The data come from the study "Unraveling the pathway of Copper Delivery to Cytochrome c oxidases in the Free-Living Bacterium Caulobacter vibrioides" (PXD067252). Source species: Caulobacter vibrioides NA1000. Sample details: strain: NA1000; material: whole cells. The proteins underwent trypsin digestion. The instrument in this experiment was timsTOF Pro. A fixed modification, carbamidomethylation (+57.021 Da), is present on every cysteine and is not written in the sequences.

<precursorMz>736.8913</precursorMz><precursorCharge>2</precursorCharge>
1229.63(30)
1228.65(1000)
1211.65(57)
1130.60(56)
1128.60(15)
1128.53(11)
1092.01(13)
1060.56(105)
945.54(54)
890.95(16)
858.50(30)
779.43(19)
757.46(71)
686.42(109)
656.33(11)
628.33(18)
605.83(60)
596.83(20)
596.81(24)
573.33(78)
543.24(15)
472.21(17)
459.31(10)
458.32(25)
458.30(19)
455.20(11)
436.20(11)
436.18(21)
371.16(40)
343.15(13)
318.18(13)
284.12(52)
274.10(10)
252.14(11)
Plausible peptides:
- MIPADSTALDLAVR (secure, 99%)
Modified residues: none | Chemical formula: C63H109N17O21S | Calculated mass: 1471.7705 Da | Mass error: -1.6 ppm | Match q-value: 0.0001 | Source protein: Uncharacterized protein (CCNA_03357, A0A0H3CD23) | Protein's organism: Caulobacter vibrioides | Residues the ladder does not order: M1-I2, P3-A4, L11-R14
What each peak is: internal-PADS 371.16, y4 458.32, internal-PADST 472.21, y5 573.33, y12-H2O(2+) 605.83, y6 686.42, y7 757.46, y8 858.50, y9 945.54, y10 1060.56, y12-NH3 1211.65, y12 1228.65